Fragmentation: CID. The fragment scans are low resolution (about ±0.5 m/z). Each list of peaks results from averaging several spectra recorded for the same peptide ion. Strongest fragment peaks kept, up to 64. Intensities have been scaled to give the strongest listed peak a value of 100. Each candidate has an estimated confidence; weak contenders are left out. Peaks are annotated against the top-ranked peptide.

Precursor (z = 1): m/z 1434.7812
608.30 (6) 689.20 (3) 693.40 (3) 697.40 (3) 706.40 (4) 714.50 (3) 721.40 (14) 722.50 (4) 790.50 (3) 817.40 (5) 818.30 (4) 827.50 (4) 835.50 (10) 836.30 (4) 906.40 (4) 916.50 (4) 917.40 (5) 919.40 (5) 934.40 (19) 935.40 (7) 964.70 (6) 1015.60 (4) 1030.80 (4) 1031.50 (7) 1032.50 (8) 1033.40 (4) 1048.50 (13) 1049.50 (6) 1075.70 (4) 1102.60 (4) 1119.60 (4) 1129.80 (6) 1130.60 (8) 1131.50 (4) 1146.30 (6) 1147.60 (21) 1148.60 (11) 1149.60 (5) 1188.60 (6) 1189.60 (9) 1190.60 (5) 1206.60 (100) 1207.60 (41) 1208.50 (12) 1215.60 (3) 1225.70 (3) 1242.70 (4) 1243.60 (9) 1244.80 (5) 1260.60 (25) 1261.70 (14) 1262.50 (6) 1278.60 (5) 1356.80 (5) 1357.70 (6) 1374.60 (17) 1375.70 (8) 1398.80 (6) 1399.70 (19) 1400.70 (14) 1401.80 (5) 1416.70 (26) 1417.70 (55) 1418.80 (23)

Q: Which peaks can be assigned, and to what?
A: 1206.60 y11+, 721.40 b7+, 835.50 b8+, 934.40 b9+, 1048.50 b10+, 1147.60 b11+, 1260.60 b12+, 1189.60 y11-NH3+, 1416.70 precursor-H2O+, 1417.70 precursor-NH3+, 722.50 b7+ iso1, 935.40 b9+ iso1, 1049.50 b10+ iso1, 1148.60 b11+ iso1, 1190.60 y11-NH3+ iso1, 1207.60 y11+ iso1, 1261.70 b12+ iso1

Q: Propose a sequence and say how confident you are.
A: {"VEGGQHLNVNVLR": 0.99}

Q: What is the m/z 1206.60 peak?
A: The m/z 1206.60 peak is y11+, meaning the last 11 residues (GGQHLNVNVLR), charge 1+.

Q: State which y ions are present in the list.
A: y11.

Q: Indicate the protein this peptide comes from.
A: Autonomous glycyl radical cofactor (grcA, P68066), residues 67 to 79.